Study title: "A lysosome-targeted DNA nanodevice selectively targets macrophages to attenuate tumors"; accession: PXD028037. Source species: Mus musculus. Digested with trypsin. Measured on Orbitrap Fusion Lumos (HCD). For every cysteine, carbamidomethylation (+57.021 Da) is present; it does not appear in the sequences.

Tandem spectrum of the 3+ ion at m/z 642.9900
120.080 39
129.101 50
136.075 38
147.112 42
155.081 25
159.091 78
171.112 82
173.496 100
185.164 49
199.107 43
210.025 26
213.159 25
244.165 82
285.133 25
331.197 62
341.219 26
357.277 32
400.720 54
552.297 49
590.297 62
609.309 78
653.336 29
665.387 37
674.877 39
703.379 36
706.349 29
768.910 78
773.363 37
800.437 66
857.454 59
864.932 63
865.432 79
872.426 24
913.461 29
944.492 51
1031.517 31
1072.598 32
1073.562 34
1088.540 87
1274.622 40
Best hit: TPGIFHWGSSGPLCVSPK
ID confidence: 0.99
Alternatives: none
Share of listed intensity explained: 68%
Backbone bonds with an ion: 14 of 17
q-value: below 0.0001
Protein: Complement component C1q receptor (Cd93, O89103)
Position in protein: 241-258
Taxon: Mus musculus
Order not shown by the fragments: G3-F5, C14-V15
What each peak is:
Imm-F: 120.08
y_1-H2O: 129.10
y_1: 147.11
internal-PG: 155.08
Imm-W: 159.09
a_2: 171.11
b_2: 199.11
y_2: 244.17
internal-FH: 285.13
y_3: 331.20
y_7^2: 400.72
y_5: 590.30
y_17^3: 609.31
b_6: 653.34
y_6: 703.38
y_13^2: 706.35
y_7: 800.44
y_8: 857.45
y_16^2: 864.93
y_16^2 iso1: 865.43
y_17^2: 913.46
y_9: 944.49
y_10: 1031.52
y_11: 1088.54
y_12: 1274.62